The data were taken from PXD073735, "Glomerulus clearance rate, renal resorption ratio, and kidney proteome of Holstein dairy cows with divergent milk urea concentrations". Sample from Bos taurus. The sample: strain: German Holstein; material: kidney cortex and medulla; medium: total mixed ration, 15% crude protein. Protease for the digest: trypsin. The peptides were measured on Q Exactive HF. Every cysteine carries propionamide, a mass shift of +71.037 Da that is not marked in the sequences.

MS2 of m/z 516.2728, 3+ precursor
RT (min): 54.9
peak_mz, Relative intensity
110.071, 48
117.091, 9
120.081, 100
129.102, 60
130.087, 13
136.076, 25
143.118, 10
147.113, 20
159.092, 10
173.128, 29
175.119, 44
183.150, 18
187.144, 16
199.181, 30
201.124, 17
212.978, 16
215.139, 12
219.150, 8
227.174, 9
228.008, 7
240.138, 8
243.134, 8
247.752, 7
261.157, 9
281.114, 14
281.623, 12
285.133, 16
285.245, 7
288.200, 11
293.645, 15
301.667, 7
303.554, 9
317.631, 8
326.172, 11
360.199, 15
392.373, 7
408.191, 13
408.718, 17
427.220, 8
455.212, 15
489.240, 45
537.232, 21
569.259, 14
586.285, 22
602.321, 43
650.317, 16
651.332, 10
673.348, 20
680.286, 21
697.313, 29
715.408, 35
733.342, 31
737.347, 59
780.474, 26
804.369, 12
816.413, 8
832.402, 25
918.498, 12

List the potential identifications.
#1 M[Oxidation]GWKDVVLLEQGR - firm

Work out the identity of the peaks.
159.092 Imm-W
175.119 y1
301.667 y5^2
317.631 b5^2
360.199 y3
408.191 b7-NH3^2
489.240 y4
602.321 y5
715.408 y6
733.342 b6
832.402 b7

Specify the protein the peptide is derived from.
Pyruvate dehydrogenase phosphatase regulatory subunit, mitochondrial (PDPR, O46504), residues 63 to 75.

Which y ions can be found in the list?
y1, y3, y4, y5 and y6.

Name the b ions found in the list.
b5, b6 and b7.

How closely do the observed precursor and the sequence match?
The m/z calculates to 516.2731, so the error is -0.5 ppm.